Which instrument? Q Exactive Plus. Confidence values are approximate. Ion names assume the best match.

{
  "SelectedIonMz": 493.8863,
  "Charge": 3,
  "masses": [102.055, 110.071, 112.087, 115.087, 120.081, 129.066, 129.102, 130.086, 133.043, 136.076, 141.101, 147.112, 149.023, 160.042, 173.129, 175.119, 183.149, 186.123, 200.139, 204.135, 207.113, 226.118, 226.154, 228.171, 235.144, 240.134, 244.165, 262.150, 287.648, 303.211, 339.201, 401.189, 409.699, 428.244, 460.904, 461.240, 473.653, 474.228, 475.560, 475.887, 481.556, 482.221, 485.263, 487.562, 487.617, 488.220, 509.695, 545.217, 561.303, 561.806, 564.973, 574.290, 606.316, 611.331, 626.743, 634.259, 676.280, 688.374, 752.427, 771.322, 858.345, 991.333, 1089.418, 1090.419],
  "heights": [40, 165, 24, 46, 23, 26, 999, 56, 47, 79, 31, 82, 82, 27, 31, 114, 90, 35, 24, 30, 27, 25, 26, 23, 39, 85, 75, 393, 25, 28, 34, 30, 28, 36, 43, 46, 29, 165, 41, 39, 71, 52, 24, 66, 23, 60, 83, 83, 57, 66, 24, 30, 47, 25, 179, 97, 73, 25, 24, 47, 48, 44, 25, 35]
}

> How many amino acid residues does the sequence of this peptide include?
The peptide is 12 residues long.

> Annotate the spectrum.
imm. H 110.07 | imm. R-17 112.09 | imm. C(cam) 133.04 | imm. Y 136.08 | y1 175.12 | b2 228.17 | y2 262.15 | y4 474.23 | y8^2 509.70 | y9^2 545.22 | y10^2 626.74 | y5 634.26 | y11^2 676.28 | y6 771.32 | y7 858.35 | y9 1089.42 | y9+i 1090.42

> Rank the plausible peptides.
1. KVYAC(cam)SHC(cam)PDSR | confident, 99%

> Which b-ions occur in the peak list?
b2.

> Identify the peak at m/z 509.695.
It is y8^2 at m/z 509.695: the last 8 residues (CSHCPDSR), charge 2+.